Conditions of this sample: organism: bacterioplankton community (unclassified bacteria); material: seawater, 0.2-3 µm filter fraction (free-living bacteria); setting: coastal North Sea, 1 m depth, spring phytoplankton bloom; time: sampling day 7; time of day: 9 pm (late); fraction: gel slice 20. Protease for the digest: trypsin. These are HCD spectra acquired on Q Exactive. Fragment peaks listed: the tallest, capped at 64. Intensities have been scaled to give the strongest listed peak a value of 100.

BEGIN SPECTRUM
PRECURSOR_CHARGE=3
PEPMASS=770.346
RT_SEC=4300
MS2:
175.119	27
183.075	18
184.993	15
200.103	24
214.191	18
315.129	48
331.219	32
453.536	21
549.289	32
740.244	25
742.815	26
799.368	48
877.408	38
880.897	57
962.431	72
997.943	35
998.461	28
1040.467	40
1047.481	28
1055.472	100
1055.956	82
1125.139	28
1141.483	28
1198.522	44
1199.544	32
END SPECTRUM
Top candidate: AQDAYYLANAQASYDDW[+31.9898]RR
Conf.: highly likely, 85%
Mods: dioxidation on W17; Calculated mass: 2308.0145 Da; Explained intensity: 52%; Cleavages seen: 8 of 18; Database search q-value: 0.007; Order taken from the database: A1-Q2, L7-D16
Fragment assignments: 175.119 -> y1 | 183.075 -> b2-NH3 | 200.103 -> b2 | 315.129 -> b3 | 331.219 -> y2 | 549.289 -> y3 | 799.368 -> y13^2+ | 880.897 -> y14^2+ | 962.431 -> y15^2+ | 997.943 -> y16^2+ | 1055.472 -> y17^2+